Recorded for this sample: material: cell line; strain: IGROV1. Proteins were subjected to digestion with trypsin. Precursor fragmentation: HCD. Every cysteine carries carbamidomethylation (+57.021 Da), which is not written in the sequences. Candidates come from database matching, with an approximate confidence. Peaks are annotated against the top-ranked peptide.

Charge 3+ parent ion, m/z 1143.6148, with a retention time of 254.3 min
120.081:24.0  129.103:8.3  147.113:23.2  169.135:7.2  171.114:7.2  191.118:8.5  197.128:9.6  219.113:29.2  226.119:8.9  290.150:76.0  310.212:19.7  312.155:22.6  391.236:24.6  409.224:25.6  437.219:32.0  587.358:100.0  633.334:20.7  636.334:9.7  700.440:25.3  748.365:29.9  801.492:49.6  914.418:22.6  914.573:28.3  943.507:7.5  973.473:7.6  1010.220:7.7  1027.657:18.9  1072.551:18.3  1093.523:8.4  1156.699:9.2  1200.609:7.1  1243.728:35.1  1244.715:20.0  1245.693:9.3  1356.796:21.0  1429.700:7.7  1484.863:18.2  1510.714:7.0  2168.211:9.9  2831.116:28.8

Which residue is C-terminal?
Lysine (K)

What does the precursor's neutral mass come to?
It comes to 3427.823 Da, via (m/z − 1.00728) × 3.

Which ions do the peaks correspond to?
147.113 -> y1+, 391.236 -> y3+, 587.358 -> y5+, 700.440 -> y6+, 801.492 -> y7+, 914.573 -> y8+, 1027.657 -> y9+, 1156.699 -> y10+, 1243.728 -> y11+, 1356.796 -> y12+, 1484.863 -> y13+, 219.113 -> b2+, 290.150 -> b3+, 437.219 -> b4+, 633.334 -> b6+, 748.365 -> b7+, 973.473 -> b9+, 1072.551 -> b10+, 1200.609 -> b11+, 1429.700 -> b14+, 129.103 -> y1-H2O+, 191.118 -> a2+, 409.224 -> a4+, 169.135 -> internal PV-CO, 171.114 -> internal AV, 197.128 -> internal PV, 226.119 -> internal PQ, 310.212 -> internal LPV, 312.155 -> internal PVD, 636.334 -> internal PVDPQV, 120.081 -> imm(F)

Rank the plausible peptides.
AFAFPVDPQVQSAADETAVQLSELLTLPVLMK (prob. 99%)

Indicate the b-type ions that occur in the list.
b2, b3, b4, b6, b7, b9, b10, b11 and b14.